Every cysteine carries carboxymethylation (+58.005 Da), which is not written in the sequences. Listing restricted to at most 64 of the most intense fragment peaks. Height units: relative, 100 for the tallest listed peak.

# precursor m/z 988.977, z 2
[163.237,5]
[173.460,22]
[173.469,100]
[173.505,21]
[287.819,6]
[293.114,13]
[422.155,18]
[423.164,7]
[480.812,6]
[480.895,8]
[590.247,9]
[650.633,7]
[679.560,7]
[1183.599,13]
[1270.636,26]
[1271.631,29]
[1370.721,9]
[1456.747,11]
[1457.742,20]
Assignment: YEEVSVSGYEEFIQAVK
Probability correct: 90%
PTMs: none | Theoretical neutral mass: 1975.9415 Da | Bonds covered: 5 of 16 | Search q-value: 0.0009 | Stretches of unproven order: Y1-E2, S5-V6, G8-K17
Labelled peaks: 293.114 [b2+]; 422.155 [b3+]; 590.247 [b5-H2O+]; 1183.599 [y10+]; 1270.636 [y11+]; 1271.631 [y11+ iso1]; 1456.747 [y13+]

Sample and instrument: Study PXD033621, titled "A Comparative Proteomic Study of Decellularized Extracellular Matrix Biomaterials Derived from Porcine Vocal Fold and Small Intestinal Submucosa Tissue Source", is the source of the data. The sample was prepared from Sus scrofa. The sample: material: vocal fold; treatment: decellularized. Digestion was done with trypsin. Instrument | Orbitrap Fusion.